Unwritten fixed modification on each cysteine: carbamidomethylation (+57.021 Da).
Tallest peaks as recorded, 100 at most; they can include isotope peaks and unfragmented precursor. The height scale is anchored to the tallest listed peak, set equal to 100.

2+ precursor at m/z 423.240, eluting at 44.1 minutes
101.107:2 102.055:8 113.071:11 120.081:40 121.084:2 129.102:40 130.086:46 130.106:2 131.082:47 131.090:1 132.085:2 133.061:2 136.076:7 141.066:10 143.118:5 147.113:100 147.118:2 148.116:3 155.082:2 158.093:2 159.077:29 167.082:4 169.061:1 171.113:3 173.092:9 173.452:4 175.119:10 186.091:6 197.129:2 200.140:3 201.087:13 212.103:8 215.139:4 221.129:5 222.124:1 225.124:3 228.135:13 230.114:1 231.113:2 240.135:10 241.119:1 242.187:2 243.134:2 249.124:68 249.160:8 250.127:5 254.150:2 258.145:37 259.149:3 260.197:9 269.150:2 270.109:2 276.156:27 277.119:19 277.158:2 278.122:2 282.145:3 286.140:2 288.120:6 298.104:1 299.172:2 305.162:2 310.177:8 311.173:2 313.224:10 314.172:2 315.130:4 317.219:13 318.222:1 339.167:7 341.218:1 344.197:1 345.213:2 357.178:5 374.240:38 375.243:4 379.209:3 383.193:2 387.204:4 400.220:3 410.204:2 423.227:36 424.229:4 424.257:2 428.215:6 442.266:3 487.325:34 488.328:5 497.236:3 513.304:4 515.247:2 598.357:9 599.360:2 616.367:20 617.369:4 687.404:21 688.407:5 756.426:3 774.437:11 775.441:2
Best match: ASAELGGIK, secure, 99%
Matched intensity: 58%; Cleavages seen: 8 of 8; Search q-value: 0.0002; Species: Fusobacterium nucleatum; Precursor neutral mass: 844.465 Da
Fragment annotation:
101.107 imm. K
102.055 imm. E
129.102 y1-H2O
130.086 y1-NH3
130.106 y1-H2O+i
131.082 a2
131.090 y1-NH3+i
132.085 a2+i
141.066 b2-H2O
143.118 internal LG-CO
147.113 y1
148.116 y1+i
159.077 b2
171.113 internal LG
173.092 internal AE-CO
201.087 internal AE
212.103 b3-H2O
215.139 internal EL-CO
225.124 internal EL-H2O
228.135 internal LGG
230.114 b3
242.187 y2-H2O
243.134 internal EL
260.197 y2
270.109 internal SAE-H2O
288.120 internal SAE
314.172 internal AEL
317.219 y3
318.222 y3+i
341.218 internal LGGI
357.178 internal ELGG
374.240 y4
375.243 y4+i
379.209 y8-NH3(2+)
487.325 y5
488.328 y5+i
598.357 y6-H2O
599.360 y6-H2O+i
616.367 y6
617.369 y6+i
687.404 y7
688.407 y7+i
756.426 y8-H2O
774.437 y8
775.441 y8+i

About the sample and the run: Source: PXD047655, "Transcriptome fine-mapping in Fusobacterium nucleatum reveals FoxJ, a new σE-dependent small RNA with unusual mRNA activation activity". Organism(s): Fusobacterium nucleatum subsp. nucleatum ATCC 23726. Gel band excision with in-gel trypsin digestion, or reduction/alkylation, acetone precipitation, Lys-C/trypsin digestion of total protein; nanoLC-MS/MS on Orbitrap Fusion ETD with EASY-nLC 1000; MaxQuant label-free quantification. The digestion used trypsin. Peptides were fragmented with HCD and the spectra were recorded on Orbitrap Fusion.